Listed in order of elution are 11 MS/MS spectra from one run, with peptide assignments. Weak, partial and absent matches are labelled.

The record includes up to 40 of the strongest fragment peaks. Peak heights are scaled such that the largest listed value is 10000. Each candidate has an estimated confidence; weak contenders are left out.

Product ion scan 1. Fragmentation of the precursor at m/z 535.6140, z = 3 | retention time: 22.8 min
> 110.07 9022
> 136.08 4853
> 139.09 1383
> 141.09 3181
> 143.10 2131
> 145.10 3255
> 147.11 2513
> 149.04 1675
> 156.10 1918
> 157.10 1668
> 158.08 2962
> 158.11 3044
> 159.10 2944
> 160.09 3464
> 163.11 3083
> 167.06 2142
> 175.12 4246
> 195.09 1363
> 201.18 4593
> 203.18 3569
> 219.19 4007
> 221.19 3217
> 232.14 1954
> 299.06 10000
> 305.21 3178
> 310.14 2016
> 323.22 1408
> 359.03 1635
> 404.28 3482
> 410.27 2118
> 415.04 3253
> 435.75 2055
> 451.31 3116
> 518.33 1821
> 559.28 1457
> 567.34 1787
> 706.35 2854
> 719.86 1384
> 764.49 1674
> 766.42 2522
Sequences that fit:
#1 (+304.21)-VYHGHFTPEGR isolated at M+1	high
Share of listed intensity explained: 25%
Protein: LDLR chaperone boca (C7M84_016137, A0A3R7MN25)
Location: 99-109
Peak labels:
110.07: imm H
136.08: imm Y
175.12: y1
232.14: y2
404.28: b1
559.28: y5
567.34: b2
706.35: y6

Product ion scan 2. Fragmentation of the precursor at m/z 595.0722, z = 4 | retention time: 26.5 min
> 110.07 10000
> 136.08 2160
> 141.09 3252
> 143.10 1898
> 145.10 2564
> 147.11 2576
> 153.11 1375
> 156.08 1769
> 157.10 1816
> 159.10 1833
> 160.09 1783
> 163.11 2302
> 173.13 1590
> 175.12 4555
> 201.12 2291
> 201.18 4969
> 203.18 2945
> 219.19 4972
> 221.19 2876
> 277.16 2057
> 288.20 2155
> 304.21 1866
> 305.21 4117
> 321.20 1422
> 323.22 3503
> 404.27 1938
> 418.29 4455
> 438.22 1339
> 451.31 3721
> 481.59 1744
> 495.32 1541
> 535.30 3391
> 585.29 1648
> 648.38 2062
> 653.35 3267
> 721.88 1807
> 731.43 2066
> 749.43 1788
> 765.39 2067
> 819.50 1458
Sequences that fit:
#1 (+304.21)-TELTVSHDFSHPN(+0.98)RK(+304.21)	fairly high
Share of listed intensity explained: 33%
Peak labels:
110.07: imm H
304.21: y2 2+
451.31: y1
481.59: y9 3+
535.30: b2
648.38: b3
653.35: y8 2+
721.88: y9 2+
731.43: b4-H2O
749.43: b4
765.39: y10 2+
819.50: y4

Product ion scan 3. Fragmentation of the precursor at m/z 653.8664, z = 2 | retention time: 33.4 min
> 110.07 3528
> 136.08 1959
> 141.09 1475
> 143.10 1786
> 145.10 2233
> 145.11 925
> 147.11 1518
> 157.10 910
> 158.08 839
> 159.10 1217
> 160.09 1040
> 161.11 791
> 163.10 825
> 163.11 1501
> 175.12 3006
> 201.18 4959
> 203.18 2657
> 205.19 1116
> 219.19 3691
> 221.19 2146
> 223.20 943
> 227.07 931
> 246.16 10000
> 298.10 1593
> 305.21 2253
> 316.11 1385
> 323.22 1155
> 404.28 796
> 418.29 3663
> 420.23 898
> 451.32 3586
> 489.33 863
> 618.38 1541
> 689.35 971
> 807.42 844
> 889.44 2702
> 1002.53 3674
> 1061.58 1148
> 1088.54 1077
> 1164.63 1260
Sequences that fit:
#1 (+304.21)-LAEVATGDAR	high
Share of listed intensity explained: 30%
Protein: 14-3-3 protein zeta (C7M84_000361, A0A423TWV0)
Location: 130-139
Cleavage: one end was not made by the enzyme
Peak labels:
175.12: y1
246.16: y2
418.29: b1
489.33: b2
618.38: b3
689.35: y7
889.44: y9
1061.58: b8

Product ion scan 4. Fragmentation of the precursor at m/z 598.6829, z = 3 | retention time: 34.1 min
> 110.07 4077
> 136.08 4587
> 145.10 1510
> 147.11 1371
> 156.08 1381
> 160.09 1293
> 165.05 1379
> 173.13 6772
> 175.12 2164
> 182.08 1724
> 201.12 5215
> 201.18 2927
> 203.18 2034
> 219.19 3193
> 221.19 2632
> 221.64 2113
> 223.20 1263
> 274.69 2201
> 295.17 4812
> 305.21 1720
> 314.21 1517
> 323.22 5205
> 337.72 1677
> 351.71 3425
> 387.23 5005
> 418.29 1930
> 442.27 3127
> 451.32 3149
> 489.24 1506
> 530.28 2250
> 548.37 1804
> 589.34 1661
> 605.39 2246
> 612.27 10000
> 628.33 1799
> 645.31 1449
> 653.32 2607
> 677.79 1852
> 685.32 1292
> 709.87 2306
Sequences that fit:
#1 (+304.21)-HFIALSTN(+0.98)GPK(+304.21)	fairly high
Share of listed intensity explained: 32%
Protein: Glucose-6-phosphate isomerase (C7M84_016420, A0A423SN06)
Location: 268-278
Peak labels:
110.07: imm H
221.64: b1 2+
274.69: y2 2+
295.17: b2 2+
305.21: cleaved tag
351.71: b3 2+
387.23: b4 2+
442.27: b1
451.32: y1
548.37: y2
589.34: b2
605.39: y3

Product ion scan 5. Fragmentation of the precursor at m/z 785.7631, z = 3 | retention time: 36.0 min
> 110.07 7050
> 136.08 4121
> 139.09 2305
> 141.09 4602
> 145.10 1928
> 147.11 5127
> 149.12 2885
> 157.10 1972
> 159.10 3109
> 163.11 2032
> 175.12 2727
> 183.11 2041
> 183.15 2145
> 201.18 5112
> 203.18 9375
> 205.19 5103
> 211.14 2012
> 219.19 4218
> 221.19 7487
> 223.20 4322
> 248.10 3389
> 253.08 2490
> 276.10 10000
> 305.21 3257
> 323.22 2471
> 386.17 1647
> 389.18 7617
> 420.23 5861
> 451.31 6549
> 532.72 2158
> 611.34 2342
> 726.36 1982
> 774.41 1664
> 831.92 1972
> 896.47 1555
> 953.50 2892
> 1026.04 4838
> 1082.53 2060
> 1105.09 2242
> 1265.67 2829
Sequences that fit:
#1 (+304.21)-DNYNLGVVRPDDELK(+304.21)	low
Peak labels:
136.08: imm Y
420.23: b1
451.31: y1
774.41: b11 2+
831.92: b12 2+

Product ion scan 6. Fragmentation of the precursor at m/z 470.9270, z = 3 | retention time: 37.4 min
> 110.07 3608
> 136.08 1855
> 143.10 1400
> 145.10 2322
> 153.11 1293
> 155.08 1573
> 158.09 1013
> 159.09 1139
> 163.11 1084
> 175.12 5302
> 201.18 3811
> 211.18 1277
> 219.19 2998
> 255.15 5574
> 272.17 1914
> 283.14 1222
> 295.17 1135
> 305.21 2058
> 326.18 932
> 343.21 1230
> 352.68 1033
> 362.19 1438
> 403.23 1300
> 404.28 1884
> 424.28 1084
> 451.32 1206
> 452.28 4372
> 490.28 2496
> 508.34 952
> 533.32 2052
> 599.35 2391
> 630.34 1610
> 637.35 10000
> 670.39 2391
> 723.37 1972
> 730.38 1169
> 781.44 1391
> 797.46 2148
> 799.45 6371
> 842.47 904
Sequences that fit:
#1 (+304.21)-VEFGGNVIDR isolated at M+1	medium
Peak labels:
158.09: y1-NH3
175.12: y1
403.23: y3
404.28: b1
533.32: b2
730.38: y7

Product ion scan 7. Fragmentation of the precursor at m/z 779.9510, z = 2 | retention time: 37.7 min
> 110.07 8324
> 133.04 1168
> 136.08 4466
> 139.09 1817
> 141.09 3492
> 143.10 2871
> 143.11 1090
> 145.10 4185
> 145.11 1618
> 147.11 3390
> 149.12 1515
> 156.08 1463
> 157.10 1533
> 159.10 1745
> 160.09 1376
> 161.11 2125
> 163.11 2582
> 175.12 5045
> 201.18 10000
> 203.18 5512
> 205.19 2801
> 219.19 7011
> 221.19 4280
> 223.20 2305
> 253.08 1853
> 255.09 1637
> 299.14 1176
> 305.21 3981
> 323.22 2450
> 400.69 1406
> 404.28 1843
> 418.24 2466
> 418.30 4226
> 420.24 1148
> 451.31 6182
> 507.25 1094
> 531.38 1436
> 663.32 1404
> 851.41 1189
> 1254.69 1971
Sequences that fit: no reliable match

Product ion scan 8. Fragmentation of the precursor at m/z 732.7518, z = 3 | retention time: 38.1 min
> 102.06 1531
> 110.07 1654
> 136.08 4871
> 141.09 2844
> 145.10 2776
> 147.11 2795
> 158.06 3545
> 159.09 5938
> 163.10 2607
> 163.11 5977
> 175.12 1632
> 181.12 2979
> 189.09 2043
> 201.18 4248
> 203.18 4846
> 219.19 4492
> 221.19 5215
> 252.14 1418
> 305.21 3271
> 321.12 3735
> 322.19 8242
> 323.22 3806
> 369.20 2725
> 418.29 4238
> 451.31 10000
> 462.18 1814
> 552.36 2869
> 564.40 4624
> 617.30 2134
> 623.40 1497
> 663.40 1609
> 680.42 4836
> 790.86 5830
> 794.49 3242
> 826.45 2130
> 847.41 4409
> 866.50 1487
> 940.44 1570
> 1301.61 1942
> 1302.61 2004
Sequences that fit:
#1 (+304.21)-TGGDQGPLSDVRRTK(+304.21) isolated at M+1	very low
Peak labels:
451.31: y1
552.36: y2

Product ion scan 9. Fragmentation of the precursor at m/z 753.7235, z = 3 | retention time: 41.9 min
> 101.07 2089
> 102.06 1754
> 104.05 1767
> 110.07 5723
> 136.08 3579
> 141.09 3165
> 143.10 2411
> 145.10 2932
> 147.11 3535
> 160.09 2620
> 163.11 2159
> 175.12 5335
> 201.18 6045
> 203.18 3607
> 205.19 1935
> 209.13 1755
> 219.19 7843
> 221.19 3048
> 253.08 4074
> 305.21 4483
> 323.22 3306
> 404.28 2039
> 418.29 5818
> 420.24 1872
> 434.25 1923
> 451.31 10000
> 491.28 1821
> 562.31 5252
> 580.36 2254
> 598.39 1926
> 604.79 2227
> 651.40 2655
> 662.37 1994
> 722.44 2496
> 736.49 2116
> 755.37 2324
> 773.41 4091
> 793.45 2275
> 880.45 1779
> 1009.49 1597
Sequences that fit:
#1 (+304.21)-EGAPGGPVESMDVEFK(+304.21) isolated at M+2	medium
#2 (+304.21)-IEDMSQQAQMAAAEK(+304.21)	very low
More than one peptide fits the precursor and some of the fragments.
Peak labels, assuming the first:
102.06: imm E
104.05: imm M
434.25: b1
451.31: y1
491.28: b2
562.31: b3
598.39: y2
773.41: b6

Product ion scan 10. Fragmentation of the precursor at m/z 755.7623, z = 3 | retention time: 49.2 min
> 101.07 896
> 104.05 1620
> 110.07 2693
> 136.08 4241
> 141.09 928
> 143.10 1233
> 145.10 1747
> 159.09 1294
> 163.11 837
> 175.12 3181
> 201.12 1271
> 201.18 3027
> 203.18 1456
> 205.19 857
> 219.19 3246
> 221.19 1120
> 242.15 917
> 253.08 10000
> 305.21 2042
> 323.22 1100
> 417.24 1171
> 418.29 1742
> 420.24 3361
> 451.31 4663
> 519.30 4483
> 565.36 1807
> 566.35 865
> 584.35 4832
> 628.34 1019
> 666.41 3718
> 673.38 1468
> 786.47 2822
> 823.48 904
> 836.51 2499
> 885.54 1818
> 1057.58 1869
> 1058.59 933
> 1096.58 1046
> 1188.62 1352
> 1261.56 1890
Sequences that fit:
#1 (+304.21)-DVPGLVN(+0.98)GMLQGITNK(+304.21)	high
Share of listed intensity explained: 37%
Protein: Putative unhealthy ribosome biogenesis protein 2-like (C7M84_017379, A0A423SKH3)
Location: 399-414
Peak labels:
101.07: imm Q
104.05: imm M
420.24: b1
451.31: y1
519.30: b2
565.36: y2
666.41: y3
673.38: b4
786.47: b5
836.51: y5
885.54: b6
1057.58: b8
1188.62: b9

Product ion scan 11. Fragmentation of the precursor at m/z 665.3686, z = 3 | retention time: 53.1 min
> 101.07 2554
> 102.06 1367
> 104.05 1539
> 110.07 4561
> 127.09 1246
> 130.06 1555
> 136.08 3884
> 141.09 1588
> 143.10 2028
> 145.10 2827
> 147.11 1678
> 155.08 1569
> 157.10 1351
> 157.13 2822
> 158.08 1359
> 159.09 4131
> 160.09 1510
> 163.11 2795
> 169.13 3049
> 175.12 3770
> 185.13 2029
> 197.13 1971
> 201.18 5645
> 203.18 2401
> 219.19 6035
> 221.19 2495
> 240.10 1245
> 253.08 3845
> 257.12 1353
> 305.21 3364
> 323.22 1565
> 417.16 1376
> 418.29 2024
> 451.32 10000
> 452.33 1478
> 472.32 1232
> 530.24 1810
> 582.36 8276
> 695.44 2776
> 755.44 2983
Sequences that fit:
#1 IATDEIFGPVQQIMK(+304.21)	fairly high
Share of listed intensity explained: 31%
Protein: Aldehyde dehydrogenase domain-containing protein (C7M84_011281, A0A423T1K3)
Location: 418-432
Peak labels:
101.07: imm Q
102.06: imm E
104.05: imm M
157.13: a2
185.13: b2
417.16: internal ATDE
451.32: y1
530.24: b5
582.36: y2
695.44: y3

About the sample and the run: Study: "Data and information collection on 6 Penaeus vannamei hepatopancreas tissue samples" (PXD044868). The specimen is from Penaeus vannamei. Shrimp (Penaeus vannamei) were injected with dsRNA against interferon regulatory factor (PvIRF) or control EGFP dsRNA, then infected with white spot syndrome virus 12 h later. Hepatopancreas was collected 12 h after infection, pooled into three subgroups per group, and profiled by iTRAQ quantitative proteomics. Recorded for this sample: material: hepatopancreas; treatment: white spot syndrome virus infection; time: 12 h post infection. Proteins were proteolysed with trypsin. The instrument was Q Exactive HF.